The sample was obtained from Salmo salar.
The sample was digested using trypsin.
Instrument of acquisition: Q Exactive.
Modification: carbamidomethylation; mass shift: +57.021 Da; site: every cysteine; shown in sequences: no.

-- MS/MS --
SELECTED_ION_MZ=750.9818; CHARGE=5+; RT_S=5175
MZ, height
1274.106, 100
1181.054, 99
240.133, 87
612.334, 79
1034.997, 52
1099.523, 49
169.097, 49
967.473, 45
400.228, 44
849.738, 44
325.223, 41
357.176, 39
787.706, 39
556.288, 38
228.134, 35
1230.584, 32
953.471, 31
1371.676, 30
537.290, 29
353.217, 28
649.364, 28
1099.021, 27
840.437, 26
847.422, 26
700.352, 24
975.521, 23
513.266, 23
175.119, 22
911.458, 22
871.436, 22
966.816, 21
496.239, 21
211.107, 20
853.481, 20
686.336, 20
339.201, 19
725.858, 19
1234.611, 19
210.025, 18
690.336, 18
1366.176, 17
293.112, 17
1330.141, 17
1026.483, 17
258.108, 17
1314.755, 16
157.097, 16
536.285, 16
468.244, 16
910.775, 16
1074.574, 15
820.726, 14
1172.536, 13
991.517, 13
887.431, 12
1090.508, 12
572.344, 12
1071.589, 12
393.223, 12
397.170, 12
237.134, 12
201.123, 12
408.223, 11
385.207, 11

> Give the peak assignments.
175.12 y1 +R, 400.23 y3 +PQ, 537.29 y4 +H, 700.35 y5 +Y, 847.42 y6 +F, 975.52 y7 +K, 1074.57 y8 +V, 1234.61 y9 +C, 1371.68 y10 +H, 686.34 y10^2, 871.44 y13^2 +NQK, 1099.02 y16^2 +EYY, 1330.14 y20^2, 910.78 y21^3 +A, 966.82 y23^3 +PA, 228.13 b2 +VQ, 357.18 b3 +E, 513.27 b5 +VG, 612.33 b6 +V, 853.48 b8 +LQ, 1090.51 y16-NH3^2, 211.11 b2-NH3, 496.24 b5-NH3, 240.13 int. PAA, 339.20 int. LQP, 353.22 int. PAAI, 385.21 int. EVGV, 1099.52 y16^2+i

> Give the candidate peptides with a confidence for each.
VQEVGVLQPAAISVYEYYNQKHCVKFYHPQR (99%)

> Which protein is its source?
Complement C3 (LOC106595495, A0A1S3QRL5), residues 1466 to 1496; it is shared, with other genes numbering 3.

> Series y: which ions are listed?
y1, y3, y4, y5, y6, y7, y8, y9, y10, y13, y16, y20, y21 and y23.

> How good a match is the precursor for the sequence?
Expected m/z 750.9828; deviation -1.3 ppm.

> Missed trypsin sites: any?
Yes, 2: after K21 and K25.